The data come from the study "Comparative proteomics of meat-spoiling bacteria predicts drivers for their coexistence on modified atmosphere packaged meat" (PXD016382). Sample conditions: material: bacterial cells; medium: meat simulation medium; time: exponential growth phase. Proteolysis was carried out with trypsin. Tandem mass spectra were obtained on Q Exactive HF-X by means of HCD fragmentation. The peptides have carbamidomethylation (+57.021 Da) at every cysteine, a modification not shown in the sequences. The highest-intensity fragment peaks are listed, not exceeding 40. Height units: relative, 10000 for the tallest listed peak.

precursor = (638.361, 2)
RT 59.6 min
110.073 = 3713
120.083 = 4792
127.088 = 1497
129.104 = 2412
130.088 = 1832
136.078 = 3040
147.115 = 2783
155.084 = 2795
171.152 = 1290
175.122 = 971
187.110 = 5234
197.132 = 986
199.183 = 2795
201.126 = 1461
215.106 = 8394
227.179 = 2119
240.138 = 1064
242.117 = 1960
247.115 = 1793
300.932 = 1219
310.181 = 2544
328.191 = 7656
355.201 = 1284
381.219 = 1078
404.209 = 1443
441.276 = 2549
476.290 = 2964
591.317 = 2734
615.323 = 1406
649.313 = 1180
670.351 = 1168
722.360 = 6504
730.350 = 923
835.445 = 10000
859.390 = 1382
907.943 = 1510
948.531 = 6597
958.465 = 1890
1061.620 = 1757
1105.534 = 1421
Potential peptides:
1. DVIILMDSITR (firm)
Mods: none
Calculated monoisotopic mass: 1274.6904 Da
Explained intensity: 58%
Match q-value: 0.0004
Residues the ladder does not order: D1-V2, S8-T10
Peak identities:
  175.122 y1
  476.290 y4
  591.317 y5
  722.360 y6
  835.445 y7
  948.531 y8
  1061.620 y9
  215.106 b2
  328.191 b3
  441.276 b4
  310.181 b3-H2O
  187.110 a2
  199.183 internal II-CO
  201.126 internal SI
  227.179 internal II